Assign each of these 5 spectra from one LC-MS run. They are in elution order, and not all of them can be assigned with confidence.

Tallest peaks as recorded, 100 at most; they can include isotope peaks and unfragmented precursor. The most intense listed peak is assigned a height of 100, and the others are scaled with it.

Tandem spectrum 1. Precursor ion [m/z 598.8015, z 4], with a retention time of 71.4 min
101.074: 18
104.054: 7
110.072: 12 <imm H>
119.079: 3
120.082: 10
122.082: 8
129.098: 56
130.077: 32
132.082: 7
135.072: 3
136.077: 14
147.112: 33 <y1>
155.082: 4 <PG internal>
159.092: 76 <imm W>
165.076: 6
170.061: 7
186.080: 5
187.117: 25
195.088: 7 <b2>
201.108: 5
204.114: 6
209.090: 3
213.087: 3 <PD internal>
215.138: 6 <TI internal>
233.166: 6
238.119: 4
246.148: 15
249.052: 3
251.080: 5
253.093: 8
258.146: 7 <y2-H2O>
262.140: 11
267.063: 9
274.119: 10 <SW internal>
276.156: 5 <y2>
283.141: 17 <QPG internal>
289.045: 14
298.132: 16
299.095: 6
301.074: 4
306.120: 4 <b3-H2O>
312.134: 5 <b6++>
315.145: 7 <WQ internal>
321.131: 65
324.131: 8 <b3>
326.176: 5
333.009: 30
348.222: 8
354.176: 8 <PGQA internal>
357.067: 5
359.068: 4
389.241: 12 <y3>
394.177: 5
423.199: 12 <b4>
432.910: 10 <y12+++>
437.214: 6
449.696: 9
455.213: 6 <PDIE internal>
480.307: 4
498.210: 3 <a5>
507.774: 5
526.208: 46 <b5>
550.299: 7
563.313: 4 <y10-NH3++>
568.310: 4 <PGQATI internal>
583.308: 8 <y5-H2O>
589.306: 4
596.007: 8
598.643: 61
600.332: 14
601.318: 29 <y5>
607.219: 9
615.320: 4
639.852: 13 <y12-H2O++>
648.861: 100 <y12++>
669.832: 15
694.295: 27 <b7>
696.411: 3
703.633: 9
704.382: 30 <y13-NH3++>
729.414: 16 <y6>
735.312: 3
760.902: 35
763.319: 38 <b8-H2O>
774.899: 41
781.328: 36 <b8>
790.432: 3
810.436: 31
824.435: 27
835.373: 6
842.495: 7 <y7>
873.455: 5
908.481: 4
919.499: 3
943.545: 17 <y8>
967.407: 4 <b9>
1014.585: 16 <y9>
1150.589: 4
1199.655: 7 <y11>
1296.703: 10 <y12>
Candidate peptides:
* HGEVCPASWQPGQATIKPDIEK selected as M+1 | confident, 99%
Modifications: none | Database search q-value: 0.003 | From protein: thioredoxin-dependent peroxiredoxin (GSPATT00036166001, A0C8B6)

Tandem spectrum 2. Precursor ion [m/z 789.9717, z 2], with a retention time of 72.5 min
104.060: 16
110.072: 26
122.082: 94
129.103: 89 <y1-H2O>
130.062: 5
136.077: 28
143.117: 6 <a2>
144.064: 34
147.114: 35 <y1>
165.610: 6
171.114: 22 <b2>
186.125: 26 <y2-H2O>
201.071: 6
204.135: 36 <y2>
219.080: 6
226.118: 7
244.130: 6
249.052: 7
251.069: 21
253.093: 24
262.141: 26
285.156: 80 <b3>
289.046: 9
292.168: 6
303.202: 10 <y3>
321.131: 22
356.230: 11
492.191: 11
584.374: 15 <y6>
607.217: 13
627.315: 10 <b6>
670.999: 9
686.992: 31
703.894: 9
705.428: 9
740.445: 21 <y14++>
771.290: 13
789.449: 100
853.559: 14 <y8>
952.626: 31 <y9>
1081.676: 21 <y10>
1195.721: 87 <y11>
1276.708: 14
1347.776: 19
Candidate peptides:
* VANVNEVIRPALVGK | confident, 99%
Modifications: none | Precursor error: +2.2 ppm | Peptide ends: one end was not made by the enzyme

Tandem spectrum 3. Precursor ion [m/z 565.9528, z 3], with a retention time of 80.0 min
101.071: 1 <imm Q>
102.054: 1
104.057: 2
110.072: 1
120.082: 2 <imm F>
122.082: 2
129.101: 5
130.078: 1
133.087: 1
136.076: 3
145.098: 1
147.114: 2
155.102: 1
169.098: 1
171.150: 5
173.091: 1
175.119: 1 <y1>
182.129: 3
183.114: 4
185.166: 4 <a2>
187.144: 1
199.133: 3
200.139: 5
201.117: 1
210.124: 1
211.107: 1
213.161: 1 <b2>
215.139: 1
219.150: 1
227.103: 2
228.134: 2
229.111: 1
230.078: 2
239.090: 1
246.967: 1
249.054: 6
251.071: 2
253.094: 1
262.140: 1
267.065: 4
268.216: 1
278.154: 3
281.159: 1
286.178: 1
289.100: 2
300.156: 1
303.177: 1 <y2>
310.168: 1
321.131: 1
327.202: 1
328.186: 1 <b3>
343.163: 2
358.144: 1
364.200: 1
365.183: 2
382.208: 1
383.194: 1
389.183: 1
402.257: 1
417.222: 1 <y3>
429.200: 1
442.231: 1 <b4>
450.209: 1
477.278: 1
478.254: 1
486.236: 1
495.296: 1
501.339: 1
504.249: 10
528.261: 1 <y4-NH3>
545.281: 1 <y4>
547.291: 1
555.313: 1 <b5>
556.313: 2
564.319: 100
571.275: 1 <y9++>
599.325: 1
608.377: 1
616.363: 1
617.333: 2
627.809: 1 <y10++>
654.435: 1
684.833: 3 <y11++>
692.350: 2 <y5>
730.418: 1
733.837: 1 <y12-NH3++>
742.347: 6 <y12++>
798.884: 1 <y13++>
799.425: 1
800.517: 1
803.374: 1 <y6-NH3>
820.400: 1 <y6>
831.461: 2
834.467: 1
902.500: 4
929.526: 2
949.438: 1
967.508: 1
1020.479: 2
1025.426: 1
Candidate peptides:
* VIDNLVAEQFQNQR plus a sodium ion in place of a proton (+21.982 Da), site not determined | possible, 40%

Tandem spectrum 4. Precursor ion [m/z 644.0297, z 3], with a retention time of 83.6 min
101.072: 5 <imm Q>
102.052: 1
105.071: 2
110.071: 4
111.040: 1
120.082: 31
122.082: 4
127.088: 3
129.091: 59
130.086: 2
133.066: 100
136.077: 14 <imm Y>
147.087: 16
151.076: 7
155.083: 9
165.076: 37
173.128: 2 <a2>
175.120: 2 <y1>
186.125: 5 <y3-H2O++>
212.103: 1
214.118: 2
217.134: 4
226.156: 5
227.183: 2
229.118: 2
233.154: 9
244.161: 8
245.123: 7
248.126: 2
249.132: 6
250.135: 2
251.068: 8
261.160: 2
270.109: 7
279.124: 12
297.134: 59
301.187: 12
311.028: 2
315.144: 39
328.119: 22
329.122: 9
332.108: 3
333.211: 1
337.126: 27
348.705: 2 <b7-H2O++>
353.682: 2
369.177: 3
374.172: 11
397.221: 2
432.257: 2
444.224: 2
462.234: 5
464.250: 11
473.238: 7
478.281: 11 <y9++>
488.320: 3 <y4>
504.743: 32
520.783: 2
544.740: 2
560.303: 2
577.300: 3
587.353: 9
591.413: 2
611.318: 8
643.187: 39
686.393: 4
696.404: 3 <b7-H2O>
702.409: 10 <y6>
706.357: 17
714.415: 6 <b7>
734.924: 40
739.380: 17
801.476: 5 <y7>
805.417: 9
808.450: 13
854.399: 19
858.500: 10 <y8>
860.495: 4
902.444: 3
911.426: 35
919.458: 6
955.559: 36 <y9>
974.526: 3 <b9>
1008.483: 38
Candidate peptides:
* SIKGVQTPYPGVDVVTIR selected as M+1 | possible, 60%

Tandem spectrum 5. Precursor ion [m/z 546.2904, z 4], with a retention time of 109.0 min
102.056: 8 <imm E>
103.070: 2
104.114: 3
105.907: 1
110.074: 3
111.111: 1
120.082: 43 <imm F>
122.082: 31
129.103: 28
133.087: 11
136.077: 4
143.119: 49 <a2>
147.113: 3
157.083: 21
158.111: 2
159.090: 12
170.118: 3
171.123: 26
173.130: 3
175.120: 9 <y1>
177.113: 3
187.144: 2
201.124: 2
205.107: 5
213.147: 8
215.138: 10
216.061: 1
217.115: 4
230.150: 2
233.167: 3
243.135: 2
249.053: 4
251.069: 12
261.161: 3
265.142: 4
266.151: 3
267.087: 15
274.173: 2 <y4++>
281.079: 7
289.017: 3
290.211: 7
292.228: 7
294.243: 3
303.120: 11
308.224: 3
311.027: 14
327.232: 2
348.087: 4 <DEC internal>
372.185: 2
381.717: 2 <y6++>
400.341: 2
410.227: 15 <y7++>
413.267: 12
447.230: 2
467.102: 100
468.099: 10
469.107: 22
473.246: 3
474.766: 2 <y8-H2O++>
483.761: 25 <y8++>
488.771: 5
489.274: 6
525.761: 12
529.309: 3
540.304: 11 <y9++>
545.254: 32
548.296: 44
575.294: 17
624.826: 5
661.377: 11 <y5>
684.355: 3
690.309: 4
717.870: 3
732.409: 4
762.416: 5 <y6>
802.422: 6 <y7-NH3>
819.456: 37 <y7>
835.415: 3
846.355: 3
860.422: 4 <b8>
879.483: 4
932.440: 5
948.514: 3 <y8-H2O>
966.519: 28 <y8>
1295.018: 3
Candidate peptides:
* AVLTKDECLELFGTNPFKR selected as M+1 | probable, 90%
Modifications: none | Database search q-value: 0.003

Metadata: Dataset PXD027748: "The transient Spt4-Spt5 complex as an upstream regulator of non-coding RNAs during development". In terms of species, the sample is from Paramecium tetraurelia. The study examines the role of the Spt4-Spt5 elongation complex in germline non-coding transcription during meiosis in Paramecium tetraurelia. Cells expressing 3xFLAG-tagged Spt4mB or Spt5m, and control cells, were harvested at the start of the sexual cycle, and anti-FLAG pull-downs were analysed by mass spectrometry to identify interacting proteins. Sample details: material: whole-cell extract; time: beginning of sexual cycle (meiosis); medium: WGP medium, then starved; extract: anti-FLAG immunoprecipitate. Peptides were produced with trypsin as the protease. Data were collected on Q Exactive.